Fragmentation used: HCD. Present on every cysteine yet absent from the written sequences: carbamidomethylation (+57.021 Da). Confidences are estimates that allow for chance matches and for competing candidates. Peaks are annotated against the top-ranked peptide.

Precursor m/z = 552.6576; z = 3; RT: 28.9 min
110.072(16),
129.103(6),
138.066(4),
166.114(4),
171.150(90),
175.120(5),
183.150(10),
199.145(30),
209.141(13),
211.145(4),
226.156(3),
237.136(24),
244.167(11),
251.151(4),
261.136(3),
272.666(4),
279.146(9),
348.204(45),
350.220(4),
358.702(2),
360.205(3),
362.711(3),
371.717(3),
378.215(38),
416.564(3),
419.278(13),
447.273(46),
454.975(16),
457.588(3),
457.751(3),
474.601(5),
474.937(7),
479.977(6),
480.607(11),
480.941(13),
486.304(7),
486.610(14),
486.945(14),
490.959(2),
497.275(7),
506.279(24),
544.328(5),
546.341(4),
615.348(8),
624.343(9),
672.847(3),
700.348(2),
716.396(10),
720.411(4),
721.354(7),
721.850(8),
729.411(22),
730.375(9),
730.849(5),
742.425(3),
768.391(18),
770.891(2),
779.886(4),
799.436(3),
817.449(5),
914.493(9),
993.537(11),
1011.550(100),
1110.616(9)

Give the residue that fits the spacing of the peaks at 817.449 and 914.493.
The gap is 97.044, which matches proline (P), residue mass 97.053.

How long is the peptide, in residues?
Number of residues: 15.

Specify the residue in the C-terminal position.
Lysine (K)

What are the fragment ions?
y_2 +PK at 244.167, y_4 +NK at 486.304, y_5 +E at 615.348, y_6 +T at 716.396, y_6++ at 358.702, y_7 +T at 817.449, y_8 +P at 914.493, y_8++ at 457.751, y_9 +P at 1011.550, y_9++ at 506.279, y_10 +V at 1110.616, y_11++ +H at 624.343, y_13++ +PI at 729.411, y_13+++ at 486.610, b_2 +VV at 199.145, b_5 +PIH at 546.341, y_1-H2O at 129.103, y_2-H2O at 226.156, y_7-H2O at 799.436, y_9-H2O at 993.537, y_9-H2O++ at 497.275, y_13-H2O++ at 720.411, a_2 at 171.150, int(PI-CO) at 183.150, int(HV-CO) at 209.141, int(PI) at 211.145, int(HV) at 237.136, int(IH) at 251.151, int(PIH) at 348.204, int(IHV) at 350.220, int(VPIH) at 447.273, int(PIHVP) at 544.328, imm(H) at 110.072, y_13+++ isotope at 486.945

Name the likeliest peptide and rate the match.
VVPIHVPPTTENKPK
Estimated probability: 99%
Competing matches: n/a